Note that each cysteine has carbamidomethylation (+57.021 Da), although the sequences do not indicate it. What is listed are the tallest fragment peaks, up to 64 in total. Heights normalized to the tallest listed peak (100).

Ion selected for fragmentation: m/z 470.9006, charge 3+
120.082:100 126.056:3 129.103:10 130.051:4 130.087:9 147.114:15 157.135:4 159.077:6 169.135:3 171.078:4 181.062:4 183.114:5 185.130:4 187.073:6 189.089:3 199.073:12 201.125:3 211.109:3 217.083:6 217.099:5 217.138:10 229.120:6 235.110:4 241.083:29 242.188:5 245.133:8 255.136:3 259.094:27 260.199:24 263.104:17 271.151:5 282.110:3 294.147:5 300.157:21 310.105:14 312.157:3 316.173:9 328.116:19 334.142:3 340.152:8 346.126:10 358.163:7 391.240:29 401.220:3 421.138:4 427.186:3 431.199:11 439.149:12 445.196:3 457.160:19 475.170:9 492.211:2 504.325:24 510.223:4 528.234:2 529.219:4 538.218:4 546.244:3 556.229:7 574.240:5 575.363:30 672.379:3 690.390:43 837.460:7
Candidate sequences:
- ESEEVFDALMLK | near certain, 99%
Modifications: none | Precursor error: +3.6 ppm | Bonds covered: 10 of 11 | Order not fixed by the main ion series: E1-S2
Peak assignments:
y1	147.114
y2	260.199
y3	391.240
y4	504.325
y5	575.363
y6	690.390
y7	837.460
b2	217.083
b3	346.126
b4	475.170
b5	574.240
y1-H2O	129.103
y1-NH3	130.087
y2-H2O	242.188
y6-H2O	672.379
b2-H2O	199.073
b3-H2O	328.116
b4-H2O	457.160
b5-H2O	556.229
a2	189.089
a5	546.244
internal AL-CO	157.135
internal DA-CO	159.077
internal AL	185.130
internal DA	187.073
internal EV-CO	201.125
internal EV-H2O	211.109
internal LM-CO	217.138
internal EV	229.120
internal FD-CO	235.110
internal EE-H2O	241.083
internal LM	245.133
internal EE	259.094
internal FD	263.104
internal DAL	300.157
internal ALM	316.173
internal FDA	334.142
internal EEV-H2O	340.152
internal EEV	358.163
internal DALM	431.199
internal SEEV	445.196
imm(F)	120.082

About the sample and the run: Sample origin: Homo sapiens. The protein sample was treated with trypsin for digestion. The experiment used HCD for fragmentation.